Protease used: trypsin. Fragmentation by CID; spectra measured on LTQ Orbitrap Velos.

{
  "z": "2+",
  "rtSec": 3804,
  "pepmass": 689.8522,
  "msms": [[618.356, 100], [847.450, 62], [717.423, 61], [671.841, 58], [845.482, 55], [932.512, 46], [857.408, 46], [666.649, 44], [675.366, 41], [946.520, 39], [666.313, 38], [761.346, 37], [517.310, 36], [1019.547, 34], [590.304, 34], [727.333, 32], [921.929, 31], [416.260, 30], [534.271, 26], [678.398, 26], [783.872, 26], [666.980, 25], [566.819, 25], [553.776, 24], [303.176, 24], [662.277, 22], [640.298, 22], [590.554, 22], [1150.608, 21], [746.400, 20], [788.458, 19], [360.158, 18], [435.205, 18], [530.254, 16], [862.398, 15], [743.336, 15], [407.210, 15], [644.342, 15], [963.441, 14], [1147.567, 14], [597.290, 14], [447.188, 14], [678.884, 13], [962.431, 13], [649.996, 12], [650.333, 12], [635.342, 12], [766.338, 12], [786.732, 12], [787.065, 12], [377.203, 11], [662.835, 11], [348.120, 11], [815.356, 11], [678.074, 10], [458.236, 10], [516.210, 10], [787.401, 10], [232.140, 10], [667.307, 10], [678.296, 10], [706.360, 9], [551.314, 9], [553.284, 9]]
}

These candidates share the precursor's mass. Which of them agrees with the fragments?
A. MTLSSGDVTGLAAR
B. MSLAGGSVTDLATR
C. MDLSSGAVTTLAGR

C

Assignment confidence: near certain
What each peak is: y2 +GR at 232.140, y3 +A at 303.176, y4 +L at 416.260, y5 +T at 517.310, y6 +T at 618.356, y7 +V at 717.423, y8 +A at 788.458, y9 +G at 845.482, y10 +S at 932.512, y11 +S at 1019.547, y12(2+) +L at 566.819, b3 +MDL at 360.158, b4 +S at 447.188, b7 +SGA at 662.277, b8 +V at 761.346, b9 +T at 862.398, b10 +T at 963.441, b12 +LA at 1147.567, b5-H2O at 516.210, b8-H2O at 743.336